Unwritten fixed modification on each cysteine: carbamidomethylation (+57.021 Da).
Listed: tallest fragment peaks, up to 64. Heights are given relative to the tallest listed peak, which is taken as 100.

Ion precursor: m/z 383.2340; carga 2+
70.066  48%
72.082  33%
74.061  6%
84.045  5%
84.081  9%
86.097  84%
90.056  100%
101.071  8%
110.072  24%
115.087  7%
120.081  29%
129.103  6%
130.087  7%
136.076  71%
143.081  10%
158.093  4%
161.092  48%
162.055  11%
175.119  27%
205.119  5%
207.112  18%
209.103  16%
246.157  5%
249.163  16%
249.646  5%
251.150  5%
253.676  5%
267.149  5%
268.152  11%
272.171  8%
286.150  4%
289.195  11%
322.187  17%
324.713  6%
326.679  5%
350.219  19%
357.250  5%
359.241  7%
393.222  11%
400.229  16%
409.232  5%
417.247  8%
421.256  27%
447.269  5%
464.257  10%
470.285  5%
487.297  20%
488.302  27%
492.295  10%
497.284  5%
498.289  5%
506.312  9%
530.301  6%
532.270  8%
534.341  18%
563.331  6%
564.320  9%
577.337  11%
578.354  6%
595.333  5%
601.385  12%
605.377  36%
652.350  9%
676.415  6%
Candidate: VLHALAAA, fairly confident
Monoisotopic mass: 764.4545 Da; Precursor error: -1.3 ppm; Precursor neutral mass: 764.453 Da; Residues whose order the peaks leave open: V1-H3
Fragment annotation:
90.056: y1
86.097: imm L/I
161.092: y2
605.377: b6
72.082: imm V
421.256: b4
110.072: imm H
350.219: b3
534.341: b5
322.187: internal LHA
393.222: internal HALA
143.081: y2-18
676.415: b7

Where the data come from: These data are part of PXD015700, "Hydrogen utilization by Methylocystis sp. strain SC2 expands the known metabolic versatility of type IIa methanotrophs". Material from Methylocystis hydrogenophila was analysed. Sample conditions: strain: SC2; material: cells. The sample was digested using trypsin. The experiment used Q Exactive as its mass spectrometer.